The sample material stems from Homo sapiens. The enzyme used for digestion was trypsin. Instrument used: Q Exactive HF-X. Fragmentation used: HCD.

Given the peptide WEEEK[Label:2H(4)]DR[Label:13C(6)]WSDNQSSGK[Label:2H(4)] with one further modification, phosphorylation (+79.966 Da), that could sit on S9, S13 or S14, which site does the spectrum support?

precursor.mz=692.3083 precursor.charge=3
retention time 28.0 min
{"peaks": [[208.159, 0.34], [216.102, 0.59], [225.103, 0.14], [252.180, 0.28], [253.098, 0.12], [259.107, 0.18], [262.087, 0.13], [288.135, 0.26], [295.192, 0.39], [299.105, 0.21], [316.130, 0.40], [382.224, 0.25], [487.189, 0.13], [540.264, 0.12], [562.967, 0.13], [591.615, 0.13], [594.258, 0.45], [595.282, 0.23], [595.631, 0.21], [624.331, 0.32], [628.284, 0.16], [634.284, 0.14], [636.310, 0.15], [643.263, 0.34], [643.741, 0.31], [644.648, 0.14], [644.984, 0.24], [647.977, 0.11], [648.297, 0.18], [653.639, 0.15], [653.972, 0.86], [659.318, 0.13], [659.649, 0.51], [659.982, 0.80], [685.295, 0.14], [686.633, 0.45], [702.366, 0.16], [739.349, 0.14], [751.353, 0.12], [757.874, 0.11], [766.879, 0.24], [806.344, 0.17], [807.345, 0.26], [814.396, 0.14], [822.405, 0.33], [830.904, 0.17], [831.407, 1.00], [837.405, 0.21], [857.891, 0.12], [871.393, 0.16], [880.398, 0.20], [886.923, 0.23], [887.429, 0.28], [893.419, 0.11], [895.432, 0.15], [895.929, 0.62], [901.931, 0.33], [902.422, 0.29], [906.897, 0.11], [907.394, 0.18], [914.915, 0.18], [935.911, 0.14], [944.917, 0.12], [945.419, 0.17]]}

S9 carries the modification: WEEEK[Label:2H(4)]DR[Label:13C(6)]WS[Phospho]DNQSSGK[Label:2H(4)]. y4 at 382.224, y6 at 624.331 and y7 at 739.349 can be explained by S9 but not by S13. Supporting ion data: y3 at 295.192, y4 at 382.224 and y6 at 624.331. Fit: S9, not S14.

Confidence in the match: almost certain, 99%
Fragment assignments: {"y2": 208.16, "a2": 288.14, "y3": 295.19, "b2": 316.13, "y4": 382.22, "y6": 624.33, "y11-H3PO4++": 636.31, "precursor-H3PO4+++": 659.65, "precursor-H3PO4+++ iso1": 659.98, "y11++": 685.30, "precursor-NH3+++": 686.63, "y12-H3PO4++": 702.37, "y7": 739.35, "y12++": 751.35, "y13-H3PO4++": 766.88, "y14-H3PO4++": 831.41, "y14-H2O++": 871.39, "y14++": 880.40, "y15-H3PO4++": 895.93, "y15-H2O++": 935.91, "y15++": 944.92, "y15++ iso1": 945.42}